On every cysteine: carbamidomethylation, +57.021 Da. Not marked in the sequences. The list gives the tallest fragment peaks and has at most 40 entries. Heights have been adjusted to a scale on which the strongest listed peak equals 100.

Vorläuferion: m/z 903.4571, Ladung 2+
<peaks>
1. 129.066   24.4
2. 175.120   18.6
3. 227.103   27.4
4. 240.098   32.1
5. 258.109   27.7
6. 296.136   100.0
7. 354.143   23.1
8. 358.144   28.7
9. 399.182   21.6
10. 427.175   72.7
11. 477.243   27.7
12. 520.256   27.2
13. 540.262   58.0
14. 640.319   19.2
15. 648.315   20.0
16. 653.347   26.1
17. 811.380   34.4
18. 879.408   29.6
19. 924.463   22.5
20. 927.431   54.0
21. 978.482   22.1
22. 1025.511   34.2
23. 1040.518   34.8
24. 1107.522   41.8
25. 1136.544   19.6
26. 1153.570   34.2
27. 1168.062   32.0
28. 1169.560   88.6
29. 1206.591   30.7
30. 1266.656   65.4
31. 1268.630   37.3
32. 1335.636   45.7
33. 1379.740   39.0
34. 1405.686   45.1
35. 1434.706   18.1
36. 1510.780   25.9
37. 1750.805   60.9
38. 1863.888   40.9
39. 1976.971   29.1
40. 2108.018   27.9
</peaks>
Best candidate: TGHMILQTLYQNCVK (99%)
Mods: only the fixed ones | Molecular formula: C78H128N22O23S2 | Theoretical neutral mass: 1804.8964 Da | Error: +1.8 ppm | Explained intensity: 41% | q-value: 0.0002 | Protein match: Succinate dehydrogenase flavoprotein subunit (sdhA2, A0ABY3Z053) | Position in protein: 138-152 | Taxon: Streptomyces rimosus | Neutral mass: 1804.900 Da | Order not shown by the fragments: T1-H3, N12-K15
Matched peaks: 296.14 = b3, 399.18 = a4, 427.18 = b4, 520.26 = y4, 540.26 = b5, 648.32 = y5, 653.35 = b6, 811.38 = y6, 924.46 = y7, 1025.51 = y8, 1136.54 = y9-NH3, 1153.57 = y9, 1266.66 = y10, 1379.74 = y11, 1510.78 = y12

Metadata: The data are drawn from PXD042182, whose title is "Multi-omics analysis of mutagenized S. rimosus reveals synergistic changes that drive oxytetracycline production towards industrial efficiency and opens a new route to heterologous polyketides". Sample source (organism): Streptomyces rimosus subsp. rimosus. Sample conditions: material: cells. Peptides were produced with trypsin as the protease. The instrument in this experiment was Q Exactive HF. Peaks come from MaxQuant's processed lists, in which most multiply charged fragments are given as 1+.